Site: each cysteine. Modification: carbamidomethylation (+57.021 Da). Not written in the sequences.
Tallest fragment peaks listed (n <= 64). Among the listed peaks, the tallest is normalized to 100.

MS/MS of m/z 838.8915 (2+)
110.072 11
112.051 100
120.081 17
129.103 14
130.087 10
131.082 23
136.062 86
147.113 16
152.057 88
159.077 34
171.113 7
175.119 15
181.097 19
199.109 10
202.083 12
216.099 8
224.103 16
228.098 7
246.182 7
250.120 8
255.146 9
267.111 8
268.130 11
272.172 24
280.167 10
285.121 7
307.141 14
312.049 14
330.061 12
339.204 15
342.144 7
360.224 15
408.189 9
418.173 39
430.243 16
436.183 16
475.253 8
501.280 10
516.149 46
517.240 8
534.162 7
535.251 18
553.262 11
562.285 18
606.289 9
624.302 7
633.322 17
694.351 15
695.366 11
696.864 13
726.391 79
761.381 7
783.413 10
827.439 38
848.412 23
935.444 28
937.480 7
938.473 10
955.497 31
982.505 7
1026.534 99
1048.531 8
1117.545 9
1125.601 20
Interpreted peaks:
y1 175.119
y2 272.172
y4 430.243
y5 501.280
y7 726.391
y8 827.439
y9 955.497
y10 1026.534
y11 1125.601
y2-17 255.146
y9-18 937.480
y9-17 938.473
y14-98(2+) 696.864
b5-18 534.162
b6-98 553.262
b7-98 624.302
a2 159.077
Possible peptides:
#1 EGS[+79.9663]PTVAQTPQAGTPR (75%)
#2 EGSPT[+79.9663]VAQTPQAGTPR (15%)
Protein match: Telomere-associated protein Rif1 N-terminal domain-containing protein (NCU02789, Q7SD73) | Species: Neurospora crassa | Precursor neutral mass: 1675.768 Da

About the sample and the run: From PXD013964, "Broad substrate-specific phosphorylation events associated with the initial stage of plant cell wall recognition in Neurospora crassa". The sample material stems from Neurospora crassa. Sample conditions: strain: FGSC 2489; genotype: wild type; medium: Vogel's salts, pre-grown on 2% sucrose; treatment: cellobiose; dose: 0.5%; time: 2 minute; extract: IMAC phosphopeptide enrichment. Protease: trypsin. MS used: Q Exactive.